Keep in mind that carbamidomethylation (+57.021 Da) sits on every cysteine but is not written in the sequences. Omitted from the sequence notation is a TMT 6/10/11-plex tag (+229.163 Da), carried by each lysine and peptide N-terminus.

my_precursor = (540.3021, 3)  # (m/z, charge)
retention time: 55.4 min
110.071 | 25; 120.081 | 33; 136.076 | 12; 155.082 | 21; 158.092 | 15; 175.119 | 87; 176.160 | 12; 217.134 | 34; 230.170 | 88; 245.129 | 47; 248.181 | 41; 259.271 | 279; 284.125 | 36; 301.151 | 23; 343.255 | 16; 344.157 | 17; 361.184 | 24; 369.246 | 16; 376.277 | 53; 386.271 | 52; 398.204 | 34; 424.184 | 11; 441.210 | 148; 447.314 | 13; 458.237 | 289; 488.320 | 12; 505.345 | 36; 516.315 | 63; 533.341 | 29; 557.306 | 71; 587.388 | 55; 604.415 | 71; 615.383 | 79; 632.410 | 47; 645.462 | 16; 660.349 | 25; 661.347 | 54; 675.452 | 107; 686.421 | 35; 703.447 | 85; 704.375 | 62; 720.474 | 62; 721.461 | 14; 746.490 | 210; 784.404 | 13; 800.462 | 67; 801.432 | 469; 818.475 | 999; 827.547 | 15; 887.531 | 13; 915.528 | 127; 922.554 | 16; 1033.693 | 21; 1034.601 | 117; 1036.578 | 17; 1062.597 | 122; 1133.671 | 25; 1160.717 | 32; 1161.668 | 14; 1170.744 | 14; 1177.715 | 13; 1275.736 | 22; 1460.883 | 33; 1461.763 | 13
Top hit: RFVADPFVPGER 0.99
Modified residues: only the fixed ones
Precursor error: +0.9 ppm
Cleavages seen: 10 of 11
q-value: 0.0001
Precursor neutral mass: 1617.884 Da
Order not fixed by the main ion series: G10-E11
Fragment matches: 818.48 = b5, 801.43 = y7, 458.24 = y4, 441.21 = y4-NH3, 915.53 = b6, 1062.60 = b7, 1034.60 = a7, 675.45 = a4, 230.17 = cleaved tag, 175.12 = y1, 703.45 = b4, 615.38 = b3-NH3, 604.42 = a3, 557.31 = y5, 800.46 = b5-H2O, 516.32 = b2-NH3, 704.38 = y6, 386.27 = b1, 632.41 = b3, 245.13 = PF internal, 284.13 = ADP internal, 505.35 = a2, 686.42 = b4-NH3, 217.13 = PF-CO internal, 120.08 = immonium F, 533.34 = b2, 1133.67 = a8, 361.18 = y3, 155.08 = PG internal, 344.16 = y3-NH3, 158.09 = y1-NH3, 1161.67 = b8, 887.53 = a6, 784.40 = y7-NH3

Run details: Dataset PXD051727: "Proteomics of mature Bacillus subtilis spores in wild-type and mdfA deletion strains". The sample analysed here came from Bacillus subtilis PY79. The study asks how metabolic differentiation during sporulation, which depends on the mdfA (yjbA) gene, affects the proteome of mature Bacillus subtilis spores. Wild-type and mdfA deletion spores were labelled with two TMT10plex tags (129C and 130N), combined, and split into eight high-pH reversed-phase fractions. Conditions of this sample: strain: PY79; material: mature spores; extract: high pH reversed-phase peptide fraction; fraction: 5. Digestion enzyme: trypsin. Measured on Orbitrap Fusion.